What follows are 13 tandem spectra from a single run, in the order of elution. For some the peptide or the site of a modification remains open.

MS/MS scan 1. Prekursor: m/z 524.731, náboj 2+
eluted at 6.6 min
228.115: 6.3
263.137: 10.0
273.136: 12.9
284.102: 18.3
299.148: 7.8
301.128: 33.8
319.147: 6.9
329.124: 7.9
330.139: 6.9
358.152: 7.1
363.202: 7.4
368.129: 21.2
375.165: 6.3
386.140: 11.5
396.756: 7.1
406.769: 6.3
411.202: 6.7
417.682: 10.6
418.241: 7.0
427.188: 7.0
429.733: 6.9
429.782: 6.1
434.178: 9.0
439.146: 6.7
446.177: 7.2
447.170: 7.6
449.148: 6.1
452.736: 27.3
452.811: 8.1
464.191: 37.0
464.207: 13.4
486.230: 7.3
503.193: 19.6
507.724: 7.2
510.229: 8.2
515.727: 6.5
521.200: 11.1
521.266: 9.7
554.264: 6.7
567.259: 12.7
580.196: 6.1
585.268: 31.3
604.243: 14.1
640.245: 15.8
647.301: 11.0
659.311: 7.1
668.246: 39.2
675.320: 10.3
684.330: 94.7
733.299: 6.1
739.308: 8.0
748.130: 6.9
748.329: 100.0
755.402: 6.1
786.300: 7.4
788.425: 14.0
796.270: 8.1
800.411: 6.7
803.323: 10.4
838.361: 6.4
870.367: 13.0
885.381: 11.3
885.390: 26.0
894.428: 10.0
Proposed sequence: YHYGM[Oxidation]YAK
Match confidence: 0.99
Chemical formula: C49H65N11O13S | Calculated monoisotopic mass: 1047.4484 Da | Cleavages seen: 4 of 7
Peak annotations:
273.136 → a2
301.128 → b2
358.152 → int(HYG)
363.202 → y3-H2O
368.129 → int(YGM[Oxidation])
446.177 → b3-H2O
464.191 → b3
515.727 → precursor-H2O++
521.266 → y5-CH4SO
585.268 → y5
668.246 → b5
684.330 → y6-CH4SO
748.329 → y6
885.390 → y7

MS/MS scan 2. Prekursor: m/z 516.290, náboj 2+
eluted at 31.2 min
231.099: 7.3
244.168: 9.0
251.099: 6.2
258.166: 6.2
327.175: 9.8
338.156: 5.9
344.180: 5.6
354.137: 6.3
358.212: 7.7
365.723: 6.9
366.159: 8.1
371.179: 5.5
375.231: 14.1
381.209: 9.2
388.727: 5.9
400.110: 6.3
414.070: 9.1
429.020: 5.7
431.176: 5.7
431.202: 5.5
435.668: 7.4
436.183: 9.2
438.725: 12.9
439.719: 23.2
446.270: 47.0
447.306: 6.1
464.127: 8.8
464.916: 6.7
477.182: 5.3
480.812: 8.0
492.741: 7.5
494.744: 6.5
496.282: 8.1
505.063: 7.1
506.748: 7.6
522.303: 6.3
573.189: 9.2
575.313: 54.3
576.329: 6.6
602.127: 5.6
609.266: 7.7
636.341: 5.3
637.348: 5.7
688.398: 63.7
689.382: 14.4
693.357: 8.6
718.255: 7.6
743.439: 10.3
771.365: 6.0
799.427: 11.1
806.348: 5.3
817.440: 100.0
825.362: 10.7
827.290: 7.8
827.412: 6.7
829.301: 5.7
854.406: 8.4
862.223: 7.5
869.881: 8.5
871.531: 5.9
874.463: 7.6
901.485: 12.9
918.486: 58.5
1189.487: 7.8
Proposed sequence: LTELEATVR
Match confidence: 0.99
Chemical formula: C44H78N12O16 | Calculated monoisotopic mass: 1030.5659 Da | Cleavages seen: 6 of 8
Peak annotations:
344.180 → b3
375.231 → y3
446.270 → y4
575.313 → y5
688.398 → y6
799.427 → y7-H2O
817.440 → y7
918.486 → y8

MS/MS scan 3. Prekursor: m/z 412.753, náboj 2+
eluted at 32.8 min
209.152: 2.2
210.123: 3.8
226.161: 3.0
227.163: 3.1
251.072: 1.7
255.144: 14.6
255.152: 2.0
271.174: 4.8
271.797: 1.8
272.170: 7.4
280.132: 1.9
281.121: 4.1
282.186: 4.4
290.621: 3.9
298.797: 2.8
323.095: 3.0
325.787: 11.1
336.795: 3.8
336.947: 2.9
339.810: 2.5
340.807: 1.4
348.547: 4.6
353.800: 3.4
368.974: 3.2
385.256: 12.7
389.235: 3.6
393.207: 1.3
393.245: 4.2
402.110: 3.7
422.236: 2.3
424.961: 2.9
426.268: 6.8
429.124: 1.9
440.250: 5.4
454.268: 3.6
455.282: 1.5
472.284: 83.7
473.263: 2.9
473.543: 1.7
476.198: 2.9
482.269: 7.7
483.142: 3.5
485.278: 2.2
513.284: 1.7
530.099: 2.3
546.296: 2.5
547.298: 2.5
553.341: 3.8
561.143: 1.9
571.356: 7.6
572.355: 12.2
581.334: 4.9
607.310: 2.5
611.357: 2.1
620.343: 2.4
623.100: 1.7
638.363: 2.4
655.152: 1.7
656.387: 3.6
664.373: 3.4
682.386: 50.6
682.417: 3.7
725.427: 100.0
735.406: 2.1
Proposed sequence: VVSGPLRP
Match confidence: 0.60
Peak annotations:
255.144 → y2-NH3
272.170 → y2
385.256 → y3
422.236 → b5-H2O
440.250 → b5
553.341 → b6
725.427 → y7

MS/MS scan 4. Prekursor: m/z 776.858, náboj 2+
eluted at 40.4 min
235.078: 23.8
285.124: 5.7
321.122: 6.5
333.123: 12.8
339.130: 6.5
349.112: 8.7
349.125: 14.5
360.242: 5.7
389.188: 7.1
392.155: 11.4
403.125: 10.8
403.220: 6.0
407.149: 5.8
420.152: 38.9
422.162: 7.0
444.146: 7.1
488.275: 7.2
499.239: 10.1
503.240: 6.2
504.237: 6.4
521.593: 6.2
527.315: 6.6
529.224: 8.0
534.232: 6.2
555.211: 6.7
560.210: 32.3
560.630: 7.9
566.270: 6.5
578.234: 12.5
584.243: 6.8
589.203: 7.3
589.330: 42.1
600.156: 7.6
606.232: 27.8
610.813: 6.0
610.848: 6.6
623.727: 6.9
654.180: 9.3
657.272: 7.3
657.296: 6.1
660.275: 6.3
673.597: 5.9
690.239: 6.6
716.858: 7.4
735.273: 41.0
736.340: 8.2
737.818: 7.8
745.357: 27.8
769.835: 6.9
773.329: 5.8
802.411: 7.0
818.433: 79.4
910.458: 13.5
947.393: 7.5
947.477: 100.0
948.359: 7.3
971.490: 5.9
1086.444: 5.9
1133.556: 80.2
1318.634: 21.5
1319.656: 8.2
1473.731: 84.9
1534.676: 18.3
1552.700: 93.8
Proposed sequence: SM[Oxidation]NAWETQTEALR
Match confidence: 0.99
Chemical formula: C64H101N19O24S | Calculated monoisotopic mass: 1551.6988 Da | Cleavages seen: 5 of 12
Peak annotations:
321.122 → a3
333.123 → int(M[Oxidation]NA)
392.155 → a4
403.125 → b4-NH3
420.152 → b4
578.234 → a5
589.203 → b5-NH3
589.330 → y5
606.232 → b5
735.273 → b6
818.433 → y7
947.477 → y8
1133.556 → y9
1318.634 → y11
1552.700 → precursor

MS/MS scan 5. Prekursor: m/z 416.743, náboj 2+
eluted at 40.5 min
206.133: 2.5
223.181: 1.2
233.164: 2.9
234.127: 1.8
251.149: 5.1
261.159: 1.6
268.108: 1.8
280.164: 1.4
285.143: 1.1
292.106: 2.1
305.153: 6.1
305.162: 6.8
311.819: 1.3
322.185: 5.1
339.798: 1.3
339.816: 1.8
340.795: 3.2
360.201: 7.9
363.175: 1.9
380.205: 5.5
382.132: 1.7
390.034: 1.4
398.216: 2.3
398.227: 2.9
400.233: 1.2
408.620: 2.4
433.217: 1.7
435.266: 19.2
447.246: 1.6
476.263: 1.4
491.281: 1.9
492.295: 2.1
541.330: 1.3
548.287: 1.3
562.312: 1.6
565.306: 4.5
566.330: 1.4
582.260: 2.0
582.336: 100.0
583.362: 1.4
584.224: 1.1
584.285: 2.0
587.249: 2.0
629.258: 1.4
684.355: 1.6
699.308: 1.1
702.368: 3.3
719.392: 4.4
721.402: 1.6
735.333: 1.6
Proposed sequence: LHAPPAAR
Match confidence: 0.85
Chemical formula: C37H61N13O9 | Calculated monoisotopic mass: 831.4715 Da | Cleavages seen: 3 of 7
Peak annotations:
251.149 → b2
322.185 → b3
360.201 → y7++
565.306 → y6-NH3
582.336 → y6
702.368 → y7-NH3
719.392 → y7

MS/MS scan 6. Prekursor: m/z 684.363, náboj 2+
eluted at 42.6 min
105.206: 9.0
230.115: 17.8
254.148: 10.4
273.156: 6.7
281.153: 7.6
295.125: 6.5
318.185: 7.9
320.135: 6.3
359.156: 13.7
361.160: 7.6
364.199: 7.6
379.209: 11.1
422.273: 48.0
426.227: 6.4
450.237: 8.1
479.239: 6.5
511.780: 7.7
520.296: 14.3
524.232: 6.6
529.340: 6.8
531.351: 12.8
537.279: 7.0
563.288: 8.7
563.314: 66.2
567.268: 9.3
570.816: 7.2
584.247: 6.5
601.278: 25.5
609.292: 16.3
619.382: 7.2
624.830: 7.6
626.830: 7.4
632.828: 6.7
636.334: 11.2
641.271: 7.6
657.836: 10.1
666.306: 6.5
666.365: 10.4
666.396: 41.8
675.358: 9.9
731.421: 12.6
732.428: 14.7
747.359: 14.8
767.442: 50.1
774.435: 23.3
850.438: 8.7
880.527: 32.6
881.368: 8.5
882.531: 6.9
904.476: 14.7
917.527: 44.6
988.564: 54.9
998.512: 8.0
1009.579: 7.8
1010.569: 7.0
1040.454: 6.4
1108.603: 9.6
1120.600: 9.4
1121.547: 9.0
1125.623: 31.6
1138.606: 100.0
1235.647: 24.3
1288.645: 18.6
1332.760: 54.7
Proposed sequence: TQEELTPFFKK
Match confidence: 0.99
Chemical formula: C64H98N14O19 | Calculated monoisotopic mass: 1366.7133 Da | Cleavages seen: 6 of 10
Peak annotations:
230.115 → b2
359.156 → b3
422.273 → y3
584.247 → b5-NH3
601.278 → b5
624.830 → y10-H2O++
666.396 → y5
675.358 → precursor-H2O++
767.442 → y6
880.527 → y7
1009.579 → y8
1120.600 → y9-H2O
1138.606 → y9
Probable co-eluting peptide: IQHASVVDSLGLK (2+), giving b3 379.209, b5 537.279, b8 850.438, y9 917.527, y10 988.564, y11 1125.623

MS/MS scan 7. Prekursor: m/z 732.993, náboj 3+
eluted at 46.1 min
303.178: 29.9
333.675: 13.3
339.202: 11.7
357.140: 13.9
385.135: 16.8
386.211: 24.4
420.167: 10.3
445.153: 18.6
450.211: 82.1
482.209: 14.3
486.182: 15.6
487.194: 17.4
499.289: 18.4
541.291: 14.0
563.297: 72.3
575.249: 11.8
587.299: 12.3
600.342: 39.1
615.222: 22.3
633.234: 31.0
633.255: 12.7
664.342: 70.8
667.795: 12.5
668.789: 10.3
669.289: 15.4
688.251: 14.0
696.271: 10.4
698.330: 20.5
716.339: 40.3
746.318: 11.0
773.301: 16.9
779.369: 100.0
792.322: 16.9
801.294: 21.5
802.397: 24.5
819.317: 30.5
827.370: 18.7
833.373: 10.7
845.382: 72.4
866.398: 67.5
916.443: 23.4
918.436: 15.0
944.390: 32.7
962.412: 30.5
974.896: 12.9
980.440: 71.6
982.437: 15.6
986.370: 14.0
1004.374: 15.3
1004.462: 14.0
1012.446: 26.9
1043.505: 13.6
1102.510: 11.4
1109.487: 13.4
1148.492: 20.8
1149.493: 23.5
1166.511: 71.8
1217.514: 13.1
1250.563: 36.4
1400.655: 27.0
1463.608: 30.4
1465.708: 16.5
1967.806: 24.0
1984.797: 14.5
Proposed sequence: LVTSGEEEWGENSDTIM[Oxidation]QR
Match confidence: 0.99
Chemical formula: C90H141N25O37S | Calculated monoisotopic mass: 2195.9641 Da | Cleavages seen: 13 of 18
Peak annotations:
303.178 → y2
386.211 → y3-CH4SO
445.153 → int(GEEE)
450.211 → y3
482.209 → y8-NH3++
487.194 → int(WGEN)
563.297 → y4
575.249 → y10-NH3++
587.299 → b6
600.342 → y5-CH4SO
664.342 → y5
667.795 → y11-H2O++
698.330 → b7-H2O
716.339 → b7
779.369 → y6
802.397 → y7-CH4SO
827.370 → b8-H2O
845.382 → b8
866.398 → y7
916.443 → y8-CH4SO
962.412 → y8-H2O
980.440 → y8
1102.510 → y10-CH4SO
1109.487 → y9
1148.492 → y10-H2O
1149.493 → y10-NH3
1166.511 → y10
1217.514 → b11
1463.608 → y12-H2O
1967.806 → y17-NH3
1984.797 → y17

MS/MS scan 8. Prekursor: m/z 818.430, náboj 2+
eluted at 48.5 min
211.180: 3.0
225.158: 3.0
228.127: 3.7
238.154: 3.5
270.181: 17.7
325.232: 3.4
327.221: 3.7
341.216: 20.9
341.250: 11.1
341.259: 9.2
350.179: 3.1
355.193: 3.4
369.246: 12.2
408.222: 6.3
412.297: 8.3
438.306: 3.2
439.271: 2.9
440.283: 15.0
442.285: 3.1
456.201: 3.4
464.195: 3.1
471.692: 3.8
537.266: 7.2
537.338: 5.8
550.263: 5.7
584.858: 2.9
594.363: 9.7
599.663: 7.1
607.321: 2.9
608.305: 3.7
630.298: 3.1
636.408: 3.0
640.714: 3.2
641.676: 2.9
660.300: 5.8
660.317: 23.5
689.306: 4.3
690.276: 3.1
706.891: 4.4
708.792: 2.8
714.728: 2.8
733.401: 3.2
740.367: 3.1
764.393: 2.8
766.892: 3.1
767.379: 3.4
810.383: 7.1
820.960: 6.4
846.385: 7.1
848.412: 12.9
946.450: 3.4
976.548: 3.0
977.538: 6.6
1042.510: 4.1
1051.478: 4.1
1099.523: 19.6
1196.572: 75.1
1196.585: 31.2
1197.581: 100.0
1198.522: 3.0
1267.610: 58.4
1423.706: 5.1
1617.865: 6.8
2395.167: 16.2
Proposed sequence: LVGVAPGPVGEPVDSDK
Match confidence: 0.99
Chemical formula: C72H118N18O25 | Calculated monoisotopic mass: 1634.8516 Da | Cleavages seen: 9 of 16
Peak annotations:
270.181 → b3
369.246 → b4
408.222 → int(PGPVG)
440.283 → b5
464.195 → y4
537.266 → int(PGPVGE)
537.338 → b6
550.263 → y11++
594.363 → b7
660.317 → y6
846.385 → y8
976.548 → b11
1042.510 → y10
1099.523 → y11
1196.585 → y12
1267.610 → y13
1423.706 → y15

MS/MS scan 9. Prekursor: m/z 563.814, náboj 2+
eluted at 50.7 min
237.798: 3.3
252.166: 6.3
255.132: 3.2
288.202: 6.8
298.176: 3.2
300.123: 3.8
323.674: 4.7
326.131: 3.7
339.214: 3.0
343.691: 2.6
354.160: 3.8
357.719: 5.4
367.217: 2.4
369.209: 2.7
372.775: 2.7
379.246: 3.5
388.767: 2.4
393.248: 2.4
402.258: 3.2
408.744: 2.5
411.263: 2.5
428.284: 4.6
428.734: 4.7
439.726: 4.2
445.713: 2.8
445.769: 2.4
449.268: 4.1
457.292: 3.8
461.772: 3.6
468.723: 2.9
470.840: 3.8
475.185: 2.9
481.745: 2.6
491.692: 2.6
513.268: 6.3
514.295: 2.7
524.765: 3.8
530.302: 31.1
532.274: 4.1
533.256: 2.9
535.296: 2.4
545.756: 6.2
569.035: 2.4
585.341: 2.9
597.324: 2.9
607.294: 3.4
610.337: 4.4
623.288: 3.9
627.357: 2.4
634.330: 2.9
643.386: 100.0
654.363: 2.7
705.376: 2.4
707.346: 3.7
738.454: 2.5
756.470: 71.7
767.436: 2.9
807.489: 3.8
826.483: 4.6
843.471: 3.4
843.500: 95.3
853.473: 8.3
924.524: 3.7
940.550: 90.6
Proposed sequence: ADPSILQNLR
Match confidence: 0.99
Chemical formula: C48H83N15O16 | Calculated monoisotopic mass: 1125.6142 Da | Cleavages seen: 6 of 9
Peak annotations:
288.202 → y2
298.176 → int(PSI)
461.772 → y8-H2O++
530.302 → y4
597.324 → b6
643.386 → y5
756.470 → y6
826.483 → y7-NH3
843.500 → y7
940.550 → y8

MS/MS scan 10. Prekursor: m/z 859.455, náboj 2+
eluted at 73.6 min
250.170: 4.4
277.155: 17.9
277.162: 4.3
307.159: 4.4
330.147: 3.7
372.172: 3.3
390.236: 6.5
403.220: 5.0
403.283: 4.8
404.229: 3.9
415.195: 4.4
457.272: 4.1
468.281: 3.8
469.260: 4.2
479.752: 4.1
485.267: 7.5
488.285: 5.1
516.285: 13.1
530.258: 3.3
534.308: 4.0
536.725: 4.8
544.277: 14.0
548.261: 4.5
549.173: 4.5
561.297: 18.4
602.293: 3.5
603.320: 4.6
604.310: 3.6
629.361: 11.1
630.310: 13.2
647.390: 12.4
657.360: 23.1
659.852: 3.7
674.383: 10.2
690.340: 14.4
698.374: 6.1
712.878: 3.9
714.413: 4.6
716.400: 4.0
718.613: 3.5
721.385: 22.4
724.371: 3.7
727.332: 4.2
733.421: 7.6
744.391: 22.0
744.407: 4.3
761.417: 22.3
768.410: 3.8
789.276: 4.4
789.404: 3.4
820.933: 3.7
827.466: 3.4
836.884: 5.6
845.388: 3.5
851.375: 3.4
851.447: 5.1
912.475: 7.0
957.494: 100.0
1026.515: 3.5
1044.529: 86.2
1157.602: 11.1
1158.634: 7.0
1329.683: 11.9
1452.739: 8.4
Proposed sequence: LYIGNLSPAVTADDLR
Match confidence: 0.90
Chemical formula: C76H124N20O25 | Calculated monoisotopic mass: 1716.9046 Da | Cleavages seen: 8 of 15
Peak annotations:
277.155 → b2
390.236 → b3
403.220 → y3
544.277 → b5-NH3
561.297 → b5
657.360 → b6-NH3
674.383 → b6
690.340 → y6
712.878 → y14-NH3++
721.385 → y14++
733.421 → a7
744.391 → b7-NH3
761.417 → b7
789.404 → y7
912.475 → b9-NH3
957.494 → y9
1026.515 → y10-H2O
1044.529 → y10
1157.602 → y11

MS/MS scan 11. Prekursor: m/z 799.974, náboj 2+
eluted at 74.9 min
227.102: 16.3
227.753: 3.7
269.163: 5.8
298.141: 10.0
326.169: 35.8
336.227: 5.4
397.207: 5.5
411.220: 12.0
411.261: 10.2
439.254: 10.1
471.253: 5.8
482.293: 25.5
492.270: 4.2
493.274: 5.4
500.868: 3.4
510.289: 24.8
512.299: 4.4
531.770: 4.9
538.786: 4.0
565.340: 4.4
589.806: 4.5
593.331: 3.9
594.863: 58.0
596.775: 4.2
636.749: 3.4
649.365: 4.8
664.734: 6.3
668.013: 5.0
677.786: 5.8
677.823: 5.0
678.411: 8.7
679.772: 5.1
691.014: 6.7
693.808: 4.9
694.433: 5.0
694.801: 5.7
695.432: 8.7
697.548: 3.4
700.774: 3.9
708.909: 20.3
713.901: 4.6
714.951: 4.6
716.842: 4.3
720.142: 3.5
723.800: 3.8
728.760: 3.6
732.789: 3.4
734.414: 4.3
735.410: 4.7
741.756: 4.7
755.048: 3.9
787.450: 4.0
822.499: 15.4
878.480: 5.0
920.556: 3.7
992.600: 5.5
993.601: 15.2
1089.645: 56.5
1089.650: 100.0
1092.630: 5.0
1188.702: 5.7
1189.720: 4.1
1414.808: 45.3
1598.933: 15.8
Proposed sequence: LAPEVPGLQGVLHLR
Match confidence: 0.90
Chemical formula: C73H123N21O19 | Calculated monoisotopic mass: 1597.9304 Da | Cleavages seen: 6 of 14
Peak annotations:
298.141 → int(APE)
326.169 → int(PEV)
397.207 → int(APEV)
411.220 → b4
482.293 → a5
510.289 → b5
594.863 → y11++
694.433 → y6
734.414 → y14-H2O++
822.499 → y7
992.600 → y9
1089.650 → y10
1188.702 → y11
1414.808 → y13
1598.933 → precursor

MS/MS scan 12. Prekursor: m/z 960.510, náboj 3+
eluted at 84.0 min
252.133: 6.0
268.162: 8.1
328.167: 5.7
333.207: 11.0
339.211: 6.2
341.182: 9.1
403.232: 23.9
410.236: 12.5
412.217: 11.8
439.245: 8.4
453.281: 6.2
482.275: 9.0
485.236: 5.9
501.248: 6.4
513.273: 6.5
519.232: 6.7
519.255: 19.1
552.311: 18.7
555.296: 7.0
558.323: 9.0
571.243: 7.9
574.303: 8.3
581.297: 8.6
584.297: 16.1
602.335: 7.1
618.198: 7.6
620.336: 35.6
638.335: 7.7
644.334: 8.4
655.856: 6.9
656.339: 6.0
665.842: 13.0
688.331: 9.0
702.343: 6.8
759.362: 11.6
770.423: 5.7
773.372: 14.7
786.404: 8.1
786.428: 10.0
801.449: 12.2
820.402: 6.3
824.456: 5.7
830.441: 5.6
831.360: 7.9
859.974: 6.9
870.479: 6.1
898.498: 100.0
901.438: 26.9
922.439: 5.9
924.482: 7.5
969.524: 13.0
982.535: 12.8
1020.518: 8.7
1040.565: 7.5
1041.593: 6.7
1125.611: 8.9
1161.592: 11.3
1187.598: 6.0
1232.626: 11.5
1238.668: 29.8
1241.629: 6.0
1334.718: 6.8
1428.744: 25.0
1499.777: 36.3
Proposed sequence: AFLADPSAFVAAAPVAAAPTAAPAATTAAPAK
Match confidence: 0.90
Chemical formula: C132H207N33O39 | Calculated monoisotopic mass: 2878.5229 Da | Cleavages seen: 13 of 31
Peak annotations:
341.182 → int(AAPT)
403.232 → b4
410.236 → int(PVAAA)
558.323 → y6
702.343 → b7
773.372 → b8
801.449 → y9
824.456 → y19++
859.974 → y20++
898.498 → y10
969.524 → y11
1040.565 → y12
1161.592 → b12
1232.626 → b13
1238.668 → y14
1428.744 → b15
1499.777 → b16

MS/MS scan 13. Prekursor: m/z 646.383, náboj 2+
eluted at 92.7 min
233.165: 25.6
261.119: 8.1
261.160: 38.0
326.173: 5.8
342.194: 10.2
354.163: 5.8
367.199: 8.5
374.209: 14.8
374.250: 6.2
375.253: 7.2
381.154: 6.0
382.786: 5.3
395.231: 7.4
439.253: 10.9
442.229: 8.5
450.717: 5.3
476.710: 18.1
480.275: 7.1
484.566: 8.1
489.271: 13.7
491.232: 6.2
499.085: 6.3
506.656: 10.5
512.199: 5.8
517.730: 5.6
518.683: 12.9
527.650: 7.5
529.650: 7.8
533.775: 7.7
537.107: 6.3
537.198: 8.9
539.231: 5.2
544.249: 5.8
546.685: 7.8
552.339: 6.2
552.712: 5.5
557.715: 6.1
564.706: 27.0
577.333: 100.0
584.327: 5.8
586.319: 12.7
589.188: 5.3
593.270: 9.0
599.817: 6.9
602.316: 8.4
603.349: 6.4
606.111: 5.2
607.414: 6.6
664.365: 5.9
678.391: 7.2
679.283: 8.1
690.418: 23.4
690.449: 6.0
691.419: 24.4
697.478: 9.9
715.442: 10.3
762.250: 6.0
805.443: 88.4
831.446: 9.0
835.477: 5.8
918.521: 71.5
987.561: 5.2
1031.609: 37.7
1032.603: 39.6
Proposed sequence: LFLIDLPLYGK
Match confidence: 0.99
Chemical formula: C65H102N12O15 | Calculated monoisotopic mass: 1290.7588 Da | Cleavages seen: 7 of 10
Peak annotations:
233.165 → a2
261.160 → b2
326.173 → int(DLP)
367.199 → y3
374.209 → int(PLY)
374.250 → b3
439.253 → int(IDLP)
480.275 → y4
489.271 → int(FLID)
577.333 → y5
690.418 → y6
715.442 → b6
805.443 → y7
918.521 → y8
1031.609 → y9

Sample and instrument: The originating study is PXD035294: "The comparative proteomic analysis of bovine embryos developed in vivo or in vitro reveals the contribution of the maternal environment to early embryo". This sample is of Bos taurus origin. Experimental condition: material: pool of 4 embryos; time: 8-12 cell stage. enzyme=trypsin. Source instrument: timsTOF.